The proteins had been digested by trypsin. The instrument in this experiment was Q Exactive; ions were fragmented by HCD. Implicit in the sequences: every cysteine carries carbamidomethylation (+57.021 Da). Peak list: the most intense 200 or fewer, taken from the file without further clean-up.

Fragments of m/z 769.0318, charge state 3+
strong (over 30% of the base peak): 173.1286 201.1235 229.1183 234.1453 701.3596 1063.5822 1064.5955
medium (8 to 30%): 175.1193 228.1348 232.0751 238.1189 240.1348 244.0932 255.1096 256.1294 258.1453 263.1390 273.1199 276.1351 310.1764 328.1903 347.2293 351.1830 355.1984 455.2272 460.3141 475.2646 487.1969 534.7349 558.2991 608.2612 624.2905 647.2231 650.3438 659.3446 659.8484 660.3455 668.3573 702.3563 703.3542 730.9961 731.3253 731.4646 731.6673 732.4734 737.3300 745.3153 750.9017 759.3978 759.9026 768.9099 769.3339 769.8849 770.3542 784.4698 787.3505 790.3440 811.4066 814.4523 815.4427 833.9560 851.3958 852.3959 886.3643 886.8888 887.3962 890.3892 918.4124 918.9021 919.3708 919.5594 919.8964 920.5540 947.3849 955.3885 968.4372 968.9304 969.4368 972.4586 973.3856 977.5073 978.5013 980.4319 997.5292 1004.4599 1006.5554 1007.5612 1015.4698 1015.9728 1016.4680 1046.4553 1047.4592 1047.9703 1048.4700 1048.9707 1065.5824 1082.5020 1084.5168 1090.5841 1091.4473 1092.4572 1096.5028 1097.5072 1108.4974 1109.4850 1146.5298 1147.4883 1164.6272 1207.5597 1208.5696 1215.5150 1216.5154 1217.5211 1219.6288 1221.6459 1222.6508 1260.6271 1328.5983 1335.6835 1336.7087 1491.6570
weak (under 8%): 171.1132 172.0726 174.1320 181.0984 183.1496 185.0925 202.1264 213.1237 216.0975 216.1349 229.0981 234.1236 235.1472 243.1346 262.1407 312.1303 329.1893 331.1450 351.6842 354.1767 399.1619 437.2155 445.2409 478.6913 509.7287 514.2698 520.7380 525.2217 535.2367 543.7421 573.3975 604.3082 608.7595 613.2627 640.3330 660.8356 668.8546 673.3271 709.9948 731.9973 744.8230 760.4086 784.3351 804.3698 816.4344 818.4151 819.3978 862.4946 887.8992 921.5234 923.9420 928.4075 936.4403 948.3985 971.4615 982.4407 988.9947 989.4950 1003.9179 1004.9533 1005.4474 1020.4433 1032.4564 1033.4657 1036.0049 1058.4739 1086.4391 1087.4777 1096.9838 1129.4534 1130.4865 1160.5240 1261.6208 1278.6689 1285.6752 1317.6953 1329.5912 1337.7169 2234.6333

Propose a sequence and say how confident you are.
- HSSATESADSIEIYIPEAQTR: 0.90

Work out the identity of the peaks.
175.12 (y(1)), 475.26 (y(4)), 604.31 (y(5)), 701.36 (y(6)), 351.18 (y(6) 2+), 814.45 (y(7)), 977.51 (y(8)), 1090.58 (y(9)), 1219.63 (y(10)), 1084.52 (y(20) 2+), 312.13 (b(3)), 613.26 (b(6)), 886.36 (b(9)), 973.39 (b(10)), 487.20 (b(10) 2+), 543.74 (b(11) 2+), 1215.52 (b(12)), 608.26 (b(12) 2+), 1328.60 (b(13)), 1491.66 (b(14)), 851.40 (b(16) 2+), 1015.47 (b(19) 2+), 955.39 (b(10)-H2O), 534.73 (b(11)-H2O 2+), 737.33 (b(14)-H2O 2+), 351.68 (y(6) 2+ 13C), 535.24 (b(11)-H2O 2+ 13C), 608.76 (b(12) 2+ 13C), 1015.97 (b(19) 2+ 13C), 1016.47 (b(19) 2+ 13C2), 1216.52 (b(12) 13C), 1217.52 (b(12) 13C2), 1329.59 (b(13) 13C)

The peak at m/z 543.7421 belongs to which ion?
That peak, m/z 543.7421, is b(11) 2+: the first 11 residues (HSSATESADSI), charge 2+.

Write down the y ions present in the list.
y1, y4, y5, y6, y7, y8, y9, y10 and y20.

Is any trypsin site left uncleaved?
Count: 0.

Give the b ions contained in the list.
b3, b6, b9, b10, b11, b12, b13, b14, b16 and b19.